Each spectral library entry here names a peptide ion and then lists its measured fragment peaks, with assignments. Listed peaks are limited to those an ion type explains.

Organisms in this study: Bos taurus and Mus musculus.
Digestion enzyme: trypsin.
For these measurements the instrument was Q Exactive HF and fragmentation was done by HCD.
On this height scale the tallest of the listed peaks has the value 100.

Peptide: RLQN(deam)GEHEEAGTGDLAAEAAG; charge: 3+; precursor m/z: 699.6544
147.076 4 y2
173.091 3 internal-EA-CO
183.076 1 internal-EA-H2O
187.072 1 internal-GE
201.086 11 internal-EA
218.112 2 y3
254.113 1 internal-AAE-H2O
270.190 1 b2
272.124 5 internal-AAE
274.101 1 internal-TGD
343.162 1 internal-AAEA
398.249 3 b3
483.223 2 b8 2+
513.277 8 b4
547.745 6 b9 2+
570.299 1 b5
583.263 9 b10 2+
611.773 6 b11 2+
653.290 4 b12-H2O 2+
662.299 5 b12 2+
681.803 2 b13-H2O 2+
682.307 2 b6-NH3
690.807 4 b13 2+
739.315 9 b14-H2O 2+
748.322 100 b14 2+
795.859 3 b15-H2O 2+
804.864 40 b15 2+
831.376 3 b16-H2O 2+
836.395 4 b7
840.382 26 b16 2+
875.900 8 b17 2+
940.423 2 b18 2+
965.440 4 b8
1094.484 4 b9
1165.513 3 b10
Reliability: 0.98

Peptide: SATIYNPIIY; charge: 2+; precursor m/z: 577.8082
86.097 100 immonium L/I
131.081 17 a2
136.075 34 immonium Y
159.076 19 b2
182.080 48 y1
183.149 23 internal-PI-CO
211.144 19 internal-PI
242.112 17 b3-H2O
260.123 13 b3
295.164 25 y2
324.228 8 internal-PII
355.196 17 b4-H2O
373.209 11 b4
632.299 25 b6-H2O
650.314 12 b6
Reliability: 0.99